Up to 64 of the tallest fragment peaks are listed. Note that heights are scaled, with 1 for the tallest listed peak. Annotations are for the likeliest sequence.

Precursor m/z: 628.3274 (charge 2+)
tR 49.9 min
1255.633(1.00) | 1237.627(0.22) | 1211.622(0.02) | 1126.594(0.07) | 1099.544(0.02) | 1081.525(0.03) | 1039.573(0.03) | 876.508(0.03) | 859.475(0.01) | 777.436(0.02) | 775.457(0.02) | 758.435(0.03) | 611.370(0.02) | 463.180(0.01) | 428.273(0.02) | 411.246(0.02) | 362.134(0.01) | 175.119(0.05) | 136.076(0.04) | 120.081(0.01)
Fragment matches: 175.12 y(1) | 428.27 y(3) | 775.46 y(6) | 876.51 y(7) | 1039.57 y(8) | 1126.59 y(9) | 1081.53 b(9) | 411.25 y(3)-NH3 | 611.37 y(5)-NH3 | 758.44 y(6)-NH3 | 859.48 y(7)-NH3 | 362.13 b(3)-H2O | 463.18 b(4)-H2O | 120.08 imm F | 136.08 imm Y
Top candidate: ESYTFTVPRR
Match confidence: 99%
Mods: none | Calculated monoisotopic mass: 1254.6357 Da | Error: +3.6 ppm | Share of listed intensity explained: 23% | Source protein: Cadherin-1 (CDH1, P12830) | Residues: 35-44 | Precursor neutral mass: 1254.640 Da

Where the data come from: The material is from Homo sapiens. The peptides under study were measured in the absence of a protease digestion step. Mass spectrometer used: orbitrap.